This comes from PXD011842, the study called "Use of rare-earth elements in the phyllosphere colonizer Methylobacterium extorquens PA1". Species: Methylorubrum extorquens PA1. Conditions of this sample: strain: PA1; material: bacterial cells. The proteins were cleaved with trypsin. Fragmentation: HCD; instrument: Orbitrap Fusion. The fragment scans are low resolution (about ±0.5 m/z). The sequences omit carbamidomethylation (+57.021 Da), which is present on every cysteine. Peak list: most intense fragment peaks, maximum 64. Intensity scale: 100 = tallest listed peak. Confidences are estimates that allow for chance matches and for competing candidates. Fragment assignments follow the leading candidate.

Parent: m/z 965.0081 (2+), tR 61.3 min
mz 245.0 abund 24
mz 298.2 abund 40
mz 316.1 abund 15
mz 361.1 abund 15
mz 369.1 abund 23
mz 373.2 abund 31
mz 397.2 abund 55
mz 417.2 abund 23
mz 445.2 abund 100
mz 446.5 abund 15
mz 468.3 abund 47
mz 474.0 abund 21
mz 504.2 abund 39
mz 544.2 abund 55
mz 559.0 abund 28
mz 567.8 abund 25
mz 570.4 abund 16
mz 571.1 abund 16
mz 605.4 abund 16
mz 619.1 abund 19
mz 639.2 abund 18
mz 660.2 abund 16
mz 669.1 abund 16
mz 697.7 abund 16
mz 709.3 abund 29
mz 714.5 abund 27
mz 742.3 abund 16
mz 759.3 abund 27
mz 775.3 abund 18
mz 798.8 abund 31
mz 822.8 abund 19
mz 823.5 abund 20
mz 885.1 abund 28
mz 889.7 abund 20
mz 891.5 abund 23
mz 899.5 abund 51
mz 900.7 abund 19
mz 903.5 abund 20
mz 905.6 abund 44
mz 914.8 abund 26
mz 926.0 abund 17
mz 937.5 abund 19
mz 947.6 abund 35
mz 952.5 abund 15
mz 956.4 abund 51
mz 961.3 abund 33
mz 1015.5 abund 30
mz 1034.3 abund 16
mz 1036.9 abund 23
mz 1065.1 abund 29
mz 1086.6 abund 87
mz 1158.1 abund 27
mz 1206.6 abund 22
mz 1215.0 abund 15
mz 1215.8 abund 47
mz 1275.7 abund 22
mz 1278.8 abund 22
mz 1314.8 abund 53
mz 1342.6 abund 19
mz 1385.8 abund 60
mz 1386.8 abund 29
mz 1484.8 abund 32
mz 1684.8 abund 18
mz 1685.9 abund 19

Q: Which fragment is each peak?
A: 914.8: y8 | 1086.6: y10 +GD | 1215.8: y11 +E | 1314.8: y12 +V | 1385.8: y13 +A | 1484.8: y14 +V | 1684.8: y16 +AE | 891.5: y17 2+ +P | 316.1: b3 +FPA | 445.2: b4 +E | 544.2: b5 +V | 714.5: b7 +AV | 1015.5: b10 +EGD | 1342.6: b13 +DIV | 570.4: y5-NH3 | 298.2: b3-H2O | 417.2: a4 | 956.4: parent-H2O 2+ | 1386.8: y13 isotope | 1685.9: y16 isotope

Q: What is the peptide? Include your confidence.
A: FPAEVAVEGDDIVINGKR (99%)

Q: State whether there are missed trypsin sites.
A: missed=1; after K17.

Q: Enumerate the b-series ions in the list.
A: b3, b4, b5, b7, b10 and b13.

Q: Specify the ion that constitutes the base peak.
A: The ion observed at m/z 445.2 is b4. It represents the first 4 residues (FPAE), charge 1+.

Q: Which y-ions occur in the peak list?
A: y8, y10, y11, y12, y13, y14, y16 and y17.